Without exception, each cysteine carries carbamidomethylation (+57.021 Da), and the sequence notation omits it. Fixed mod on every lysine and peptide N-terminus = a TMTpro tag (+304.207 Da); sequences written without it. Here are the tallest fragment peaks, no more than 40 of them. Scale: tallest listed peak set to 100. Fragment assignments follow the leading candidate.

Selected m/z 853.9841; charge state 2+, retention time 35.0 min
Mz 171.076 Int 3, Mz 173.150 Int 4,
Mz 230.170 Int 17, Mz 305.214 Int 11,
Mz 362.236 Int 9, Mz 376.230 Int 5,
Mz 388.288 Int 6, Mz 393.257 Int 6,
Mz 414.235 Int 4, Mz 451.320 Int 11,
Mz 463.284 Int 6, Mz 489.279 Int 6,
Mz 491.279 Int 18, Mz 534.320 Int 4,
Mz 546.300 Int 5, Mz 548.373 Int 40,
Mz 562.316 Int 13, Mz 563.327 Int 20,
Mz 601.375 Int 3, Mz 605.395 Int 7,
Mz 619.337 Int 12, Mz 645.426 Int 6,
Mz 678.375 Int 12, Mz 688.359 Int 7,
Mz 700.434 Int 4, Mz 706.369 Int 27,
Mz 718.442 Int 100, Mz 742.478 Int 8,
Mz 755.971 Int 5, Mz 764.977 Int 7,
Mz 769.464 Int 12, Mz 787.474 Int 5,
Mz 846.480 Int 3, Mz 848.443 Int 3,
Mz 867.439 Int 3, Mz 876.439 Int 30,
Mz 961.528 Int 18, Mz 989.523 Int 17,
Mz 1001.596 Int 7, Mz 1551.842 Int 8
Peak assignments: y1 = 451.32 | y2 = 548.37 | y3 = 605.40 | y4 = 718.44 | y7 = 1001.60 | b1 = 362.24 | b2 = 491.28 | b3 = 562.32 | b4 = 619.34 | b5 = 706.37 | b7 = 876.44 | b8 = 989.52 | y4-H2O = 700.43 | b5-H2O = 688.36 | a2 = 463.28 | a3 = 534.32 | a5 = 678.38 | a7 = 848.44 | a8 = 961.53 | internal P(ox)G = 171.08 | whole tag = 305.21
First choice: GEAGSP(ox)GIP(ox)GPK, probability 0.75; none of these, probability 0.25
Observed mass: 1705.954 Da

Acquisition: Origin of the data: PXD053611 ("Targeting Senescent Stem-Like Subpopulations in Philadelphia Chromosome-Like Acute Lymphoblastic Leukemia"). The sample under study is from Mus musculus. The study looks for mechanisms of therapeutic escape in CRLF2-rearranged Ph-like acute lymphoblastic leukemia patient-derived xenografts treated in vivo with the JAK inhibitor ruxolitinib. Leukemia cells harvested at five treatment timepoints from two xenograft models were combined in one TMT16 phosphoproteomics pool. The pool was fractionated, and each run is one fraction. Sample conditions: run type: fraction series; material: leukemia cells from xenograft; health: CRLF2-rearranged Ph-like B-cell acute lymphoblastic leukemia; treatment: ruxolitinib in vivo; extract: TiO2 phosphopeptide enrichment; mixed channels: ruxolitinib 0, 3, 7, 28, 56 days in two xenograft models; fraction: 19. The protease used was trypsin. The mass spectrometer used was Q Exactive HF, with HCD as the fragmentation method.